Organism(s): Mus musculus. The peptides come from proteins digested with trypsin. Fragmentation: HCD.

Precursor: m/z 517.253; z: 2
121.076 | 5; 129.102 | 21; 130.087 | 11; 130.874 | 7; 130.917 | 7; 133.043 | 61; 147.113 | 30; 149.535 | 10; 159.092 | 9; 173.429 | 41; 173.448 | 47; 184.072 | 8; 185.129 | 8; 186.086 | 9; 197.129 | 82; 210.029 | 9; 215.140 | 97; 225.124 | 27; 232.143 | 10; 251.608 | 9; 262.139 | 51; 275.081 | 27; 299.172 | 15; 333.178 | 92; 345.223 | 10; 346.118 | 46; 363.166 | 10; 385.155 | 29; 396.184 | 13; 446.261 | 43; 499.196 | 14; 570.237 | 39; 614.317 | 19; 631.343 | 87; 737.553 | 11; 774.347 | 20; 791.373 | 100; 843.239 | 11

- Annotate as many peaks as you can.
  129.10 is y1-H2O, 130.09 is y1-NH3, 133.04 is Imm-C(cam), 147.11 is y1, 185.13 is internal-AL, 186.09 is internal-NA, 215.14 is a2, 225.12 is b2-H2O, 262.14 is y2, 275.08 is internal-C(cam)N, 299.17 is internal-NAL, 333.18 is y3, 346.12 is internal-C(cam)NA, 385.16 is b3-H2O, 396.18 is y7++, 446.26 is y4, 499.20 is b4-H2O, 570.24 is b5-H2O, 614.32 is y6-NH3, 631.34 is y6, 774.35 is y7-NH3, 791.37 is y7

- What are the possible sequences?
  1. ELC(cam)NALADK (very strong, 99%)

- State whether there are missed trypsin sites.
  No, none.